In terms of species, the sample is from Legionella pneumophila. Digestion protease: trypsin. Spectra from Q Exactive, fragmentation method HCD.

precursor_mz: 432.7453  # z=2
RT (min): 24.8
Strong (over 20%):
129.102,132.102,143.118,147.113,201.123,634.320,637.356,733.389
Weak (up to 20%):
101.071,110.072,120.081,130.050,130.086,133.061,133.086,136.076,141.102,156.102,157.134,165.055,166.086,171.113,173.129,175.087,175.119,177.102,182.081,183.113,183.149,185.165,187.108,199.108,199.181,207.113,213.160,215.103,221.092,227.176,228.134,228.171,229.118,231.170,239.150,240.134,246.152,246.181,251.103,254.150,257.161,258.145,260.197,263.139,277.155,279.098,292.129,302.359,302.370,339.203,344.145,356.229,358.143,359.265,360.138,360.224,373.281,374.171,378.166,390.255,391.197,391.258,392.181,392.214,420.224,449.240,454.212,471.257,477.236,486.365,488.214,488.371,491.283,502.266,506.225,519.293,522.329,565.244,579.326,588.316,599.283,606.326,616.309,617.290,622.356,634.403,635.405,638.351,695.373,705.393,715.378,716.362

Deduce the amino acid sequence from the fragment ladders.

The neutral mass calculated from the precursor m/z 432.7453 and charge 2+ is 863.476 Da.

From the N-terminus, the b series, with one proton (1.007) as its origin:
b2 257.161: +256.154 = tentatively K + Q, order unknown
b3 420.224: +163.063 = Y
b4 519.293: +99.069 = V
b5 634.320: +115.027 = D
b6 733.389: +99.069 = V
Last b ion to MH+ minus water: 113.08 = L/I

From these steps alone: [256.154]YVDVL. L is written for L/I.

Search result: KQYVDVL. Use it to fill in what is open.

KQ accounts for the 256.154 gap (calc. 256.154).
Whole peptide: calculated 863.475 Da, measured 863.476.

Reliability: 0.98
Ion assignments:
y1: 132.102
b5: 634.320
b6: 733.389
b4: 519.293
imm(Y): 136.076
int YVD: 378.166
a6: 705.393
b5-H2O: 616.309
b2-NH3: 240.134
b3: 420.224
y2: 231.170
b2-H2O: 239.150
int QYVD: 506.225
imm(Q): 101.071
b2: 257.161
int YVDV: 477.236
b5-NH3: 617.290
b4-NH3: 502.266
int QYV: 391.197
y2-H2O: 213.160
b6-H2O: 715.378
b6-NH3: 716.362
a5: 606.326